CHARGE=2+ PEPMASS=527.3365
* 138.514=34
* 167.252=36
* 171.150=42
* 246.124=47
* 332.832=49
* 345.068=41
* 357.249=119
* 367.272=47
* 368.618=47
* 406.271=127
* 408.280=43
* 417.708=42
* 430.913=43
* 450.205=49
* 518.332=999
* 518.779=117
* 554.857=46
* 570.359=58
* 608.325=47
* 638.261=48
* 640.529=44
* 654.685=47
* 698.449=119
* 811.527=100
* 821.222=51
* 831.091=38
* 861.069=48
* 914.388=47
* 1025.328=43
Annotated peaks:
- 518.332: prec-H2O++
- 406.271: y7++
- 698.449: y6+
- 357.249: y3+
- 811.527: y7+
- 570.359: y5+
Best hit: EIIKNVPLK
Est. probability: 98%
Chemical formula: C49H88N12O13; Mass error: -0.9 ppm; Bond coverage: 4 of 8; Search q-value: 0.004; Measured neutral mass: 1052.658 Da

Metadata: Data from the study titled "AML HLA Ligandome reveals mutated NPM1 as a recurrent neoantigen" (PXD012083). Species: Homo sapiens. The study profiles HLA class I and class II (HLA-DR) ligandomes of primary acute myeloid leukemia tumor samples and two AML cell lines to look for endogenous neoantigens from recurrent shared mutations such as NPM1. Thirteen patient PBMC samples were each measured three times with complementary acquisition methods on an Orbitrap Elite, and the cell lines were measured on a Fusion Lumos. The sample: material: peripheral blood mononuclear cells; clinical group: acute myeloid leukemia; extract: HLA-bound peptides (immunoprecipitation). The experiment did not involve protease digestion of the sample. Dissociation method: CID.